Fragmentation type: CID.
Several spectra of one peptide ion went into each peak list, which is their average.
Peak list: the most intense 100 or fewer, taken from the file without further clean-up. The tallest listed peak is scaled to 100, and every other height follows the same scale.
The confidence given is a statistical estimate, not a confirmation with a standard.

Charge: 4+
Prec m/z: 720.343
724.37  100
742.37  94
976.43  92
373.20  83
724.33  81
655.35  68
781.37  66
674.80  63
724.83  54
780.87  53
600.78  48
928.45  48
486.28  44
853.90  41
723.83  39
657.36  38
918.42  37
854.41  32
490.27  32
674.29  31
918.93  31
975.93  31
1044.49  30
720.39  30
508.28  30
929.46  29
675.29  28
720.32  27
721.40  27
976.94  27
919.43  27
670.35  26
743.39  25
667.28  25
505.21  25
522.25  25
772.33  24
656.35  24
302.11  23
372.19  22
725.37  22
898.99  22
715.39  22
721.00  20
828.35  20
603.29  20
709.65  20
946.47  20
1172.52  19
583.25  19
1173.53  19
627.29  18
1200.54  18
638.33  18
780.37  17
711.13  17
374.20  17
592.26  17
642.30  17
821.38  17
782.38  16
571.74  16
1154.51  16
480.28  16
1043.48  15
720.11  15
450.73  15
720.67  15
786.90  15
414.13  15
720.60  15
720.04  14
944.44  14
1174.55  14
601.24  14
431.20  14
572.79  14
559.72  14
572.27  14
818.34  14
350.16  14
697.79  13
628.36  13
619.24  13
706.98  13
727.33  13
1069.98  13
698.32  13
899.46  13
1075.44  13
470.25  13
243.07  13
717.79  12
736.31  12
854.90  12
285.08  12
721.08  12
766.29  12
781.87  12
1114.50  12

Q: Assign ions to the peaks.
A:
724.37 b7-H2O
742.37 b7
373.20 y3
655.35 b6
600.78 y11²⁺
928.45 b8
486.28 y4
853.90 y15²⁺
723.83 y13²⁺
918.42 y16²⁺
854.41 y15²⁺ M+1
490.27 b5-H2O
674.29 y12²⁺
918.93 y16²⁺ M+1
975.93 y17²⁺
508.28 b5
929.46 b8 M+1
919.43 y16²⁺ M+2
522.25 b9²⁺
656.35 b6 M+1
725.37 b7-H2O M+1
1172.52 b10
1173.53 b10 M+1
1200.54 y11
780.37 y14²⁺
374.20 y3 M+1
592.26 y11-NH3²⁺
642.30 y12-CH4SO²⁺
1154.51 b10-H2O
480.28 a5
1043.48 b9
1174.55 b10 M+2
572.27 y10²⁺
854.90 y15²⁺ M+2

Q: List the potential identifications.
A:
1. HGLSIFSWDEFLVM[+15.9949]GGSHNFDLPEK (confidence 99%)

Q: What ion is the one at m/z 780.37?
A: The ion y14²⁺ gives the peak at m/z 780.37; it corresponds to the last 14 residues (LVMGGSHNFDLPEK), charge 2+.

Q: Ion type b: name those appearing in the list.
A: b5, b6, b7, b8, b9 and b10.

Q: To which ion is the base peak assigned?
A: m/z 724.37 is identified as b7-H2O, representing the first 7 residues (HGLSIFS), charge 1+ after loss of water.